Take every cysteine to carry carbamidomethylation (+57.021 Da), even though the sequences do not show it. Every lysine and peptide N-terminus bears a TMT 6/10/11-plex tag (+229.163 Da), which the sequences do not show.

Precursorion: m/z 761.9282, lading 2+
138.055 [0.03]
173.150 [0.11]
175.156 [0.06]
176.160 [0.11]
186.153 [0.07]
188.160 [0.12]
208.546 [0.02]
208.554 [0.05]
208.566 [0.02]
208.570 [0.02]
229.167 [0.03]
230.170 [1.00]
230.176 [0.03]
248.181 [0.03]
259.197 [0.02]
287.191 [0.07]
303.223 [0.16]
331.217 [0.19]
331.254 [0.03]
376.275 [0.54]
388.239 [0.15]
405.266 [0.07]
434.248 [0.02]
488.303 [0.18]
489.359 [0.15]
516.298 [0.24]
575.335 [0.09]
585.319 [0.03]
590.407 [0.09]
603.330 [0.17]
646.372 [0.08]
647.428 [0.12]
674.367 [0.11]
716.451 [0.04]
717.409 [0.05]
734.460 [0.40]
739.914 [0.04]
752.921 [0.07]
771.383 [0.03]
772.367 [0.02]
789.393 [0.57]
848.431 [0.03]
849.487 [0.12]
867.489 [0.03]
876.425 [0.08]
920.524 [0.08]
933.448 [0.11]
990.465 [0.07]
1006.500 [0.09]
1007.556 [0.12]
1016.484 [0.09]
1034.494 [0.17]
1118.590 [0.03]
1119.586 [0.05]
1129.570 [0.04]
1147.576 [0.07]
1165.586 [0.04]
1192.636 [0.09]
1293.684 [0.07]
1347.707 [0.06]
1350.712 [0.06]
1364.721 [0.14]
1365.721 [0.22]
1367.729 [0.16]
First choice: TGQSADSGTIK
Estimated confidence: confident, 99%
Calculated mass: 1521.8404 Da
Error: +0.9 ppm
Bond coverage: 10 of 10
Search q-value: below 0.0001
Protein's organism: Homo sapiens
Measured neutral mass: 1521.842 Da
Order taken from the database: none
Labelled peaks: 376.275 y1 | 489.359 y2 | 590.407 y3 | 647.428 y4 | 734.460 y5 | 849.487 y6 | 920.524 y7 | 1007.556 y8 | 1192.636 y10 | 331.217 b1 | 388.239 b2 | 516.298 b3 | 603.330 b4 | 674.367 b5 | 789.393 b6 | 876.425 b7 | 933.448 b8 | 1034.494 b9 | 1147.576 b10 | 716.451 y5-18 | 1118.590 y9-17 | 585.319 b4-18 | 771.383 b6-18 | 772.367 b6-17 | 1016.484 b9-18 | 1129.570 b10-18 | 303.223 a1 | 488.303 a3 | 575.335 a4 | 646.372 a5 | 848.431 a7 | 1006.500 a9 | 1119.586 a10 | 752.921 p-18^2 | 230.170 tag ion

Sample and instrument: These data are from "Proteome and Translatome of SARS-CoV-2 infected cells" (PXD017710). Taxon: Homo sapiens. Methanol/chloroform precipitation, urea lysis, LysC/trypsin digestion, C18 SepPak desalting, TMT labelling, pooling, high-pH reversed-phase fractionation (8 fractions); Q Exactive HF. Experimental condition: run type: fraction series; material: cells; fraction: 3. Proteins were digested with trypsin. Fragmentation by HCD; spectra measured on Q Exactive HF.